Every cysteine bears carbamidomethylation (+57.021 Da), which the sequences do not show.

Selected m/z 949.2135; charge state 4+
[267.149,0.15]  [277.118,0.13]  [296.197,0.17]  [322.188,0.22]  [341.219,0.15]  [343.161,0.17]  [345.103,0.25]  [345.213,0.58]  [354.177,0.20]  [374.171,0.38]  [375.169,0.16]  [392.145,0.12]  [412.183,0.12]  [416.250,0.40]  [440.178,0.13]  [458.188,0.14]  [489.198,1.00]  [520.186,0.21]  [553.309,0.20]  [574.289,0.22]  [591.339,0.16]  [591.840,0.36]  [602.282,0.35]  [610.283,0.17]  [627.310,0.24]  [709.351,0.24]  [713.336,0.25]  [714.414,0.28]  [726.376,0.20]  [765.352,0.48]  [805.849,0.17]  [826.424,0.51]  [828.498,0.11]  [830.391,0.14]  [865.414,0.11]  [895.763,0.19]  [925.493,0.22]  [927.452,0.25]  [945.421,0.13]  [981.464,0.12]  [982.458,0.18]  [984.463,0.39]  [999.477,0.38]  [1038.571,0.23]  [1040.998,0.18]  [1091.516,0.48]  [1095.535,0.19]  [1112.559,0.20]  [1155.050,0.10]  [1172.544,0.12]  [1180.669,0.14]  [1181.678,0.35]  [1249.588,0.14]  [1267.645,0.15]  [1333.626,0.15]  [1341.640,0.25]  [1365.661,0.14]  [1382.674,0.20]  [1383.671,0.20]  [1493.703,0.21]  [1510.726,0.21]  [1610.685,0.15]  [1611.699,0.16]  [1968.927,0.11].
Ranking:
#1 NIIDNGVASDIPFEDLIDDNIQDNDLVLCHAPTK [near certain, 99%]
Molecular formula: C163H257N43O59S | Mass error: +2.5 ppm | Matched intensity: 59% | Protein: Putative outer membrane protein (VSAL_I0165, B6EPC2) | Protein positions: 189-222
Fragment ions: 345.213: y3 | 416.250: y4 | 553.309: y5 | 713.336: y6 | 826.424: y7 | 925.493: y8 | 1038.571: y9 | 1267.645: y11 | 1382.674: y12 | 1510.726: y13 | 984.463: y17(2+) | 1040.998: y18(2+) | 1155.050: y20(2+) | 1341.640: y23(2+) | 341.219: b3 | 627.310: b6 | 726.376: b7 | 999.477: b10 | 1112.559: b11 | 1493.703: y13-NH3 | 610.283: b6-NH3 | 709.351: b7-NH3 | 981.464: b10-H2O | 1095.535: b11-NH3 | 277.118: FE internal | 343.161: IDN internal | 345.103: DDN internal | 374.171: PFE internal | 392.145: FED internal | 458.188: IDDN internal | 489.198: PFED internal | 602.282: PFEDL internal | 1383.671: y12 M+1

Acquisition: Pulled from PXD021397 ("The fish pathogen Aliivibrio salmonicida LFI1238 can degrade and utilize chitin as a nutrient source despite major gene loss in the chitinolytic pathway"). Taxonomy: Aliivibrio salmonicida LFI1238. Experimental condition: strain: LFI1238; medium: minimal medium with 1% beta-chitin as sole carbon source; time: mid-exponential phase. The protease used was trypsin. Instrument used: Q Exactive. Fragmentation used: HCD.